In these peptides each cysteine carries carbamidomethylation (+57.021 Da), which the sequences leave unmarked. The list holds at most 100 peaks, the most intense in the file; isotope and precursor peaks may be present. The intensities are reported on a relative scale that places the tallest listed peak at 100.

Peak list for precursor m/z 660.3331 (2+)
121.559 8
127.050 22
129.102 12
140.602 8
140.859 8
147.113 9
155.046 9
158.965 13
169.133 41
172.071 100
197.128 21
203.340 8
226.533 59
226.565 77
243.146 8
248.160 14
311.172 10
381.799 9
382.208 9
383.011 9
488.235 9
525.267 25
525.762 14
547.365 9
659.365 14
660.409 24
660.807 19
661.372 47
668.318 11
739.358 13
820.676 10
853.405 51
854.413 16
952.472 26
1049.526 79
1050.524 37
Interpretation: GNVPVNAYQETK - 0.99
PTMs: none; Elemental formula: C57H90N16O20; Calculated monoisotopic mass: 1318.6517 Da; Mass error: -0.1 ppm; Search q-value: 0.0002; Neutral mass: 1318.652 Da; Stretches of unproven order: G1-N2, Y8-E10
Matched peaks:
| m/z | ion |
|---|---|
| 129.102 | y1-H2O |
| 147.113 | y1 |
| 155.046 | b2-NH3 |
| 169.133 | VP-CO internal |
| 172.071 | b2 |
| 197.128 | VP internal |
| 243.146 | a3 |
| 248.160 | y2 |
| 311.172 | NVP internal |
| 382.208 | PVNA internal |
| 488.235 | y4-NH3 |
| 525.267 | y9 2+ |
| 668.318 | y5 |
| 739.358 | y6 |
| 853.405 | y7 |
| 854.413 | y7 isotope |
| 952.472 | y8 |
| 1049.526 | y9 |
| 1050.524 | y9 isotope |

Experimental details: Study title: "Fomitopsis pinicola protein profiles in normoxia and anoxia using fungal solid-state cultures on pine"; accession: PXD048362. Biological source: Fomitopsis pinicola. enzyme=trypsin. Instrument: Orbitrap Exploris 480.